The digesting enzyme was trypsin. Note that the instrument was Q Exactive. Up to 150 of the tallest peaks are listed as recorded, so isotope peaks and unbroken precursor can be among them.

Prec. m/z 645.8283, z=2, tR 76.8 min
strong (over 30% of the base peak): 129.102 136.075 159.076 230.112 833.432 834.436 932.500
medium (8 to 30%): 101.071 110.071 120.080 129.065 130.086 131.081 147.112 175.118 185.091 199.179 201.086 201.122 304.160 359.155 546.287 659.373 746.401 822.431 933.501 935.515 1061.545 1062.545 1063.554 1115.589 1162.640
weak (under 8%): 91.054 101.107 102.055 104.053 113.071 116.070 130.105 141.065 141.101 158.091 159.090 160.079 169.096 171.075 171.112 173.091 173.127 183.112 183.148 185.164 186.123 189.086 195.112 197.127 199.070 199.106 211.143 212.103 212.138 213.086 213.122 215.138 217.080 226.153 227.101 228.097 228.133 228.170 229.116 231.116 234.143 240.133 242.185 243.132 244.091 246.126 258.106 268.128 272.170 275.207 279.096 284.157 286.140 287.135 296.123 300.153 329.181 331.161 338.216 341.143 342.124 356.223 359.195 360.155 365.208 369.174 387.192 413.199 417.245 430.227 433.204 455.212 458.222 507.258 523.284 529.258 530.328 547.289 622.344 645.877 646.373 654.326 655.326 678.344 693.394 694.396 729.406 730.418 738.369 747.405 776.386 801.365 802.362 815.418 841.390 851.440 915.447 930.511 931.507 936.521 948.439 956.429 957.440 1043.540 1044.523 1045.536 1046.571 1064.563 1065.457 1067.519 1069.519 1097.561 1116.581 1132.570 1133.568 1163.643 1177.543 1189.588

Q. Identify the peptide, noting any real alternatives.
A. {"TGAEVSSILEER": 0.99}

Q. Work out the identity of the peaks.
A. GA-CO internal = 101.071; Imm-E = 102.055; GA internal = 129.065; a2 = 131.081; b2-H2O = 141.065; y1-NH3 = 158.091; b2 = 159.076; b2 iso1 = 160.079; AE-CO internal = 173.091; SI-CO internal = 173.127; y1 = 175.118; SI-H2O internal = 183.112; AE internal = 201.086; SI internal = 201.122; b3-H2O = 212.103; LE-CO internal = 215.138; EV internal = 229.116; b3 = 230.112; b3 iso1 = 231.116; LE internal = 243.132; GAE internal = 258.106; y2-NH3 = 287.135; AEV internal = 300.153; y2 = 304.160; a4 = 331.161; b4-H2O = 341.143; b4 = 359.155; b4 iso1 = 360.155; a5 = 430.227; y3 = 433.204; b5 = 458.222; y4-NH3 = 529.258; y4 = 546.287; y4 iso1 = 547.289; y5 = 659.373; y6 = 746.401; y6 iso1 = 747.405; y7-H2O = 815.418; y7 = 833.432; y7 iso1 = 834.436; y8 = 932.500; y8 iso1 = 933.501; y9-H2O = 1043.540; y9-NH3 = 1044.523; y9 = 1061.545; y9 iso1 = 1062.545; y10 = 1132.570; y10 iso1 = 1133.568

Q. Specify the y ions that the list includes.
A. y1, y2, y3, y4, y5, y6, y7, y8, y9 and y10.

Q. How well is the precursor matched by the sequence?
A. Expected m/z 645.8304; deviation -3.3 ppm.